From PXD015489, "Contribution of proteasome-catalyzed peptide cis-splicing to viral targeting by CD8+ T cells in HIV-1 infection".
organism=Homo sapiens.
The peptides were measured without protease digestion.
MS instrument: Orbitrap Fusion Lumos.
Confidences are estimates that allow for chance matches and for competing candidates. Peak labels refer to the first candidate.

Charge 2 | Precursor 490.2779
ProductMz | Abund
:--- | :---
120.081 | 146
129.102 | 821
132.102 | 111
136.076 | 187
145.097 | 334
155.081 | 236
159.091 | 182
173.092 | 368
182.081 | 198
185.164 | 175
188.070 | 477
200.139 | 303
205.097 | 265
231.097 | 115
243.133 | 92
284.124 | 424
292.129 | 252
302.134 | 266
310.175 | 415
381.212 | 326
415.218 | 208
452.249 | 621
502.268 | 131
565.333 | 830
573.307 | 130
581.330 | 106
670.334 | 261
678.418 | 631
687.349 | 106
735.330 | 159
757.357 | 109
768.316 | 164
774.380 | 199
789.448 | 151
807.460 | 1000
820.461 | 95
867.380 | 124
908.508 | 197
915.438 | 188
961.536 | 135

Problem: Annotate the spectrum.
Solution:
182.08 y1 +Y
310.18 y2 +K
381.21 y3 +A
452.25 y4 +A
565.33 y5 +L
678.42 y6 +L
807.46 y7 +E
908.51 y8 +T
173.09 b2 +AT
302.13 b3 +E
415.22 b4 +L
789.45 y7-H2O
155.08 b2-H2O
284.12 b3-H2O
581.33 b6-H2O
145.10 a2
200.14 internal-AK
231.10 internal-TE
243.13 internal-EL
136.08 Y immonium

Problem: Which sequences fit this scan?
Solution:
1. ATELLAAKY - 0.99

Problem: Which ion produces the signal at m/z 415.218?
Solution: The annotation at m/z 415.218 is b4, which stands for the first 4 residues (ATEL), charge 1+.